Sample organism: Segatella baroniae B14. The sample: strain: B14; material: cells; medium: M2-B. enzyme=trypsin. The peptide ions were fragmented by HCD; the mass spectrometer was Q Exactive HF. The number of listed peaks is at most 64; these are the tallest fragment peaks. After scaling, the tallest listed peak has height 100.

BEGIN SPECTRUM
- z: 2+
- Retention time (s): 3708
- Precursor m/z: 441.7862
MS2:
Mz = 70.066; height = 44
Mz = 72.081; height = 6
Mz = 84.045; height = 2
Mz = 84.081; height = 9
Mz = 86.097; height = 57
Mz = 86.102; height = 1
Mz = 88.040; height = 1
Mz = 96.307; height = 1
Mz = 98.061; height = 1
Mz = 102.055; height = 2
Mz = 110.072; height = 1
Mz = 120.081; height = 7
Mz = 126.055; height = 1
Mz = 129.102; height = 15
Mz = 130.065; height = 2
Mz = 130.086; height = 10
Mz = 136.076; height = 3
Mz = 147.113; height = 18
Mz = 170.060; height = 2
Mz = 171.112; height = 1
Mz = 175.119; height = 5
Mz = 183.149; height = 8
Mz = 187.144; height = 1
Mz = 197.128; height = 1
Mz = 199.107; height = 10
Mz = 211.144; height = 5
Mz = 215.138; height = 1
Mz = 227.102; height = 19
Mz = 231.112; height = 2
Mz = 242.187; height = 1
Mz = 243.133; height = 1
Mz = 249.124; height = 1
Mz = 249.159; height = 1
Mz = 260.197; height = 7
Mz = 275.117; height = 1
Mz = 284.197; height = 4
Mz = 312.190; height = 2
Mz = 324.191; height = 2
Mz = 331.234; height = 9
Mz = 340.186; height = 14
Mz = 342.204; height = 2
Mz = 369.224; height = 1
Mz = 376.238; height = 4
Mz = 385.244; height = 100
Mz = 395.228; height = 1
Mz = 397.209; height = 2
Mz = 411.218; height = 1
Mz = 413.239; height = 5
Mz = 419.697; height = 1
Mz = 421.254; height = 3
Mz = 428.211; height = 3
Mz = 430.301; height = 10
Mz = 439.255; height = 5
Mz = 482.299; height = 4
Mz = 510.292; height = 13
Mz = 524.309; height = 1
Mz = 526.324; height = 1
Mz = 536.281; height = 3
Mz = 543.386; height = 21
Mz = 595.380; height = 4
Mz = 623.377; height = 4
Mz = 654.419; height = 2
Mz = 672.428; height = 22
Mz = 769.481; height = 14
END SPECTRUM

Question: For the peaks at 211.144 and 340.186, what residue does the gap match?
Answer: The gap comes to 129.042. The residue that fits is glutamate (E), residue mass 129.043.

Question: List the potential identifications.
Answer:
1) LPEIVALK (99%)

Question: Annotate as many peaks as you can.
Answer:
147.113 → y1
260.197 → y2
331.234 → y3
430.301 → y4
543.386 → y5
672.428 → y6
769.481 → y7
385.244 → y7²⁺
211.144 → b2
340.186 → b3
623.377 → b6
129.102 → y1-H2O
130.086 → y1-NH3
242.187 → y2-H2O
654.419 → y6-H2O
376.238 → y7-H2O²⁺
183.149 → a2
312.190 → a3
595.380 → a6
171.112 → int(VA)
199.107 → int(PE-CO)
215.138 → int(EI-CO)
227.102 → int(PE)
243.133 → int(EI)
284.197 → int(IVA)
324.191 → int(EIV-H2O)
342.204 → int(EIV)
413.239 → int(EIVA)
439.255 → int(PEIV)
510.292 → int(PEIVA)
70.066 → immonium P
72.081 → immonium V
84.045 → immonium E-H2O
84.081 → immonium K-NH3
86.097 → immonium L/I
102.055 → immonium E

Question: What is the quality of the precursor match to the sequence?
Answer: Calc. m/z 441.7866, error -0.9 ppm.

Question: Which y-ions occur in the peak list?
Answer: y1, y2, y3, y4, y5, y6 and y7.

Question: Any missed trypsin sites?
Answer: Missed sites: 0.

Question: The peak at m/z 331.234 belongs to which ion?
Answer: The ion observed at m/z 331.234 is y3. It represents the last 3 residues (ALK), charge 1+.